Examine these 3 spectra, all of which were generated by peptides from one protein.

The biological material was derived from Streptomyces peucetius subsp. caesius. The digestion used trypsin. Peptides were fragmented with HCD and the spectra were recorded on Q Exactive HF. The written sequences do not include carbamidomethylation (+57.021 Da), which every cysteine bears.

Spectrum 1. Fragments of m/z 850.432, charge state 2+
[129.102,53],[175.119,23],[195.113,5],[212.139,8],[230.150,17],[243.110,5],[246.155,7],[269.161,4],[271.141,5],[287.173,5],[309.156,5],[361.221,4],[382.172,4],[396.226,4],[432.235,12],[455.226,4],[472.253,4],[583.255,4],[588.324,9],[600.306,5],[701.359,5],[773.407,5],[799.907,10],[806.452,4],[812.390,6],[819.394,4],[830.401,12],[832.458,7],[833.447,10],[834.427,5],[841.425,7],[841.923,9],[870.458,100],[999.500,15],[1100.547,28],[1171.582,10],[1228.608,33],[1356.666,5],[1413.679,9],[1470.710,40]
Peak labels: y1+ +R = 175.119, y2+ +A = 246.155, y3+ +W = 432.235, y5+ +GV = 588.324, y7+ +GQ = 773.407, y8+ +P = 870.458, y9+ +E = 999.500, y10+ +T = 1100.547, y11+ +A = 1171.582, y12+ +G = 1228.608, y13+ +Q = 1356.666, y14+ +G = 1413.679, y15+ +G = 1470.710, y16++ +K = 799.907, b2+ +TK = 230.150, b3+ +G = 287.173, b5+ +GQ = 472.253, b7+ +GA = 600.306, b8+ +T = 701.359, b9+ +E = 830.401, b2-H2O+ = 212.139, b3-H2O+ = 269.161, b5-NH3+ = 455.226, b9-H2O+ = 812.390, precursor-H2O++ = 841.425, precursor-NH3++ = 841.923, int(GGQ) = 243.110
Likeliest peptide: TKGGQGATEPGQGVWAR
P(correct): 99%

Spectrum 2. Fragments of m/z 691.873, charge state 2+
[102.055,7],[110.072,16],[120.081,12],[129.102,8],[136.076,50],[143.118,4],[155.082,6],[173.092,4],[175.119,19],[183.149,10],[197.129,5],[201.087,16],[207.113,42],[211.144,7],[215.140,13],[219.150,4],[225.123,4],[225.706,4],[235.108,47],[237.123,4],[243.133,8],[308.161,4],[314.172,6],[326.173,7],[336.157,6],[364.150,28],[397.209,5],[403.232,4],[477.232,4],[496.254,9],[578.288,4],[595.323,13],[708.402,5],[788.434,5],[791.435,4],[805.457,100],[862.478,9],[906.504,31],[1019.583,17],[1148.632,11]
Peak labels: y1+ +R = 175.119, y4+ +GTY = 496.254, y5+ +V = 595.323, y6+ +I = 708.402, y7+ +P = 805.457, y7++ = 403.232, y8+ +T = 906.504, y9+ +L = 1019.583, y10+ +E = 1148.632, b2+ +YA = 235.108, b3+ +E = 364.150, b4+ +L = 477.232, b5+ +T = 578.288, a2+ = 207.113, a3+ = 336.157, int(AE-CO) = 173.092, int(PI-CO) = 183.149, int(LT-H2O) = 197.129, int(AE) = 201.087, int(PI) = 211.144, int(LT) = 215.140, int(EL-H2O) = 225.123, int(EL) = 243.133, int(AEL) = 314.172, imm(E) = 102.055, imm(Y) = 136.076
Likeliest peptide: YAELTPIVGTYR
P(correct): 99%

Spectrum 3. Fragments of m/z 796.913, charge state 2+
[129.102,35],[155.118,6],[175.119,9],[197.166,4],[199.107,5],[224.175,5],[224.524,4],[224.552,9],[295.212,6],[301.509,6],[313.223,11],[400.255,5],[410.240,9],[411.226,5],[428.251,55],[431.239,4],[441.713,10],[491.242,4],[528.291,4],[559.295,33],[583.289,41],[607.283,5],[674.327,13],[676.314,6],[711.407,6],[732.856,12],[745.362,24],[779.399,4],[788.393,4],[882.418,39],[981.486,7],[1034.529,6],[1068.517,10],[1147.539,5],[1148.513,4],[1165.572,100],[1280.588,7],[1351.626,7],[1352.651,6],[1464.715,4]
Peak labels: y1+ +R = 175.119, y4+ +ANA = 431.239, y5+ +Q = 559.295, y6+ +D = 674.327, y7+ +A = 745.362, y8+ +H = 882.418, y8++ = 441.713, y9+ +V = 981.486, y9++ = 491.242, y10+ +S = 1068.517, y11+ +P = 1165.572, y11++ = 583.289, y12+ +D = 1280.588, y13+ +A = 1351.626, y13++ = 676.314, y14+ +L = 1464.715, y14++ = 732.856, b3+ +KLA = 313.223, b4+ +D = 428.251, b7+ +PSV = 711.407, b10+ +HAD = 1034.529, b2-H2O+ = 224.175, b3-H2O+ = 295.212, b4-H2O+ = 410.240, b4-NH3+ = 411.226, a4+ = 400.255, precursor-NH3++ = 788.393, int(PSVHAD) = 607.283
Likeliest peptide: KLADPSVHADQANAR
P(correct): 99%

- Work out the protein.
  Peptide chain release factor 1 (prfA, A0ABY6ICG0).

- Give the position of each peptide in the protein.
  KLADPSVHADQANAR (18-32), YAELTPIVGTYR (38-49), TKGGQGATEPGQGVWAR (161-177).

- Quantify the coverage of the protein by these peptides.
  Of 359 residues, they cover 44 (12%).